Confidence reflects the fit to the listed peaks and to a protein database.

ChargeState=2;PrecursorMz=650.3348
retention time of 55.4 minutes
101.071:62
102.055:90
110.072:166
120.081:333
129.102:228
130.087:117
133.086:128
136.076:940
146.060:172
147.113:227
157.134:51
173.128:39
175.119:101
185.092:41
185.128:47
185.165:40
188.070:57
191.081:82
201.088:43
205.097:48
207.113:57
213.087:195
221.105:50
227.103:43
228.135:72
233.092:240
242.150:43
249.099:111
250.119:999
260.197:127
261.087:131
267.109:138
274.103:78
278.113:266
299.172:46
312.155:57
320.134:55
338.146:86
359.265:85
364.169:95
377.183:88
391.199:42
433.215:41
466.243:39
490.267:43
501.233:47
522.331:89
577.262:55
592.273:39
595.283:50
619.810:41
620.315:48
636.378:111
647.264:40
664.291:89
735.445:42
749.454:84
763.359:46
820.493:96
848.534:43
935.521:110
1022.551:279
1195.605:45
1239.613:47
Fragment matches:
  147.113 y(1)
  260.197 y(2)
  359.265 y(3)
  522.331 y(4)
  636.378 y(5)
  749.454 y(6)
  820.493 y(7)
  935.521 y(8)
  1022.551 y(9)
  278.113 b(2)
  664.291 b(6)
  129.102 y(1)-H2O
  130.087 y(1)-NH3
  261.087 b(2)-NH3
  647.264 b(6)-NH3
  250.119 a(2)
  157.134 int AL-CO
  185.128 int AL
  228.135 int LN
  274.103 int SDA
  299.172 int ALN
  377.183 int NYV
  391.199 int LNY
  490.267 int LNYV
  136.076 Y immonium
Peptide: NYSDALNYVLK (very high, 99%)
Matched intensity: 59% | Bond coverage: 9 of 10 | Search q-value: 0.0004 | Protein: LP07472p (SKI3, Q6NNB2) | Protein positions: 421-431 | Protein's organism: Drosophila melanogaster | Order not fixed by the main ion series: N1-Y2

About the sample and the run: This sample is of Drosophila melanogaster origin. Sample conditions: strain: w1118; material: ovary; genotype: wild type (control); time: 3-5 days old; treatment: Nxf3 immunoprecipitation; extract: anti-Nxf3 immunoprecipitate, on-bead trypsin digest. The peptides come from proteins digested with trypsin. The instrument was Q Exactive HF, and the fragmentation method was HCD.